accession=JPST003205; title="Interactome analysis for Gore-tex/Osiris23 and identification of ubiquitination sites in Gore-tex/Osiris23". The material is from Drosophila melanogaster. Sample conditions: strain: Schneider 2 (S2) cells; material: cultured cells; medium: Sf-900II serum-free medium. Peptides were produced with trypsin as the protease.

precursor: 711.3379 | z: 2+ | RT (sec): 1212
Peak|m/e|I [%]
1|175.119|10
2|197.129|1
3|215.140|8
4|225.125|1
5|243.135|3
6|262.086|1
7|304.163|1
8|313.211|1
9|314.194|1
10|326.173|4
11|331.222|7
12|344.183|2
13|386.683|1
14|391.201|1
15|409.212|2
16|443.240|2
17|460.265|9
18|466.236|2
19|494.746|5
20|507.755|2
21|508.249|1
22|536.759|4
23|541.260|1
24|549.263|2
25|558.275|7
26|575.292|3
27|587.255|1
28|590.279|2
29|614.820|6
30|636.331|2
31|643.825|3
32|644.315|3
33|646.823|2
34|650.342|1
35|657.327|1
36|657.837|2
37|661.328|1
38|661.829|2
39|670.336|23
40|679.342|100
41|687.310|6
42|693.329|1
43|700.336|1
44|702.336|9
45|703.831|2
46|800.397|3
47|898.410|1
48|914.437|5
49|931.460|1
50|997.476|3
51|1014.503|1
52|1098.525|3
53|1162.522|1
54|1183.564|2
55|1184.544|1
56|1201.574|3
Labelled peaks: y1 (175.119) | a2 (215.140) | b2-H2O (225.125) | b2 (243.135) | y2-H2O (313.211) | y2-NH3 (314.194) | b3-H2O (326.173) | y2 (331.222) | b3 (344.183) | y6(2+) (409.212) | y3-NH3 (443.240) | y3 (460.265) | y7(2+) (466.236) | y9-CH4SO(2+) (558.275) | y4 (575.292) | b5-H2O (587.255) | y9(2+) (590.279) | y10-CH4SO(2+) (614.820) | y10(2+) (646.823) | parent-CH4SO(2+) (679.342) | y5-NH3 (687.310) | b6-H2O (700.336) | parent-H2O(2+) (702.336) | y6-NH3 (800.397) | y7-NH3 (914.437) | y7 (931.460) | y8-CH4SO (1014.503) | y9-NH3 (1162.522) | b10-CH4SO (1183.564)
Likeliest peptide: ELTM(ox)NIEDERR [0.99]
Modified residues: oxidation on M4
Chemical formula: C56H96N18O23S
Error: -0.3 ppm
Matched intensity: 73%
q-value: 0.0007
Stretches of unproven order: I6-E7